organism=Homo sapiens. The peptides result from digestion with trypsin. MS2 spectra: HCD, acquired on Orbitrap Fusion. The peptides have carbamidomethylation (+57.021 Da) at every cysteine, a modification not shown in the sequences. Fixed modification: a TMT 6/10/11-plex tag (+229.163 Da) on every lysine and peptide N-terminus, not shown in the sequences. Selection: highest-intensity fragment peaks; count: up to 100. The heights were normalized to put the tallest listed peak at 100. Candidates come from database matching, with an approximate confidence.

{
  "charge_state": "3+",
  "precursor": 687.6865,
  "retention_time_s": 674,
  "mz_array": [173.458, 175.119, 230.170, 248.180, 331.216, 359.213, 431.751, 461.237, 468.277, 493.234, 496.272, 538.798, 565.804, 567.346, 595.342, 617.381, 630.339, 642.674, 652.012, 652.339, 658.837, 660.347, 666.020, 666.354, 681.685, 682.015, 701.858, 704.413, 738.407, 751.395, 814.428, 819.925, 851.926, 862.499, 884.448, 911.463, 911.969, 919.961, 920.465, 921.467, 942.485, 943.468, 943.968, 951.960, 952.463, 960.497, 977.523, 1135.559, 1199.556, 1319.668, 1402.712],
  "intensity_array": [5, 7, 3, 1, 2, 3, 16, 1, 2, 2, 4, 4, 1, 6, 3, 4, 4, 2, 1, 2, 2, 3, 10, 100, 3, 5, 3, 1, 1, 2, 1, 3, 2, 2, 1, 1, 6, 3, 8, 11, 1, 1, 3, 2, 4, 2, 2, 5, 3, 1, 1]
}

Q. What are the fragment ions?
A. 175.119 is y1, 230.170 is tag ion, 331.216 is a1, 359.213 is b1, 431.751 is y5(2+), 468.277 is a2, 493.234 is b6(2+), 496.272 is b2, 538.798 is y7(2+), 567.346 is a3, 595.342 is b3, 660.347 is y9(2+), 666.354 is prec-CH4SO(3+), 681.685 is prec-H2O(3+), 682.015 is prec-NH3(3+), 819.925 is y12-CH4SO(2+), 851.926 is y12(2+), 862.499 is y5, 921.467 is b6-CH4SO, 943.968 is b12(2+), 960.497 is y6-NH3, 977.523 is y6, 1135.559 is b8-CH4SO, 1199.556 is b8, 1319.668 is y9, 1402.712 is y10-CH4SO

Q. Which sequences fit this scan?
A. EHVM(ox)NEVDTNKDR - high, 99%

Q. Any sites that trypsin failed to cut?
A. Missed cleavages: 1; C-terminal to K11.

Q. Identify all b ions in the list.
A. b1, b2, b3, b6, b8 and b12.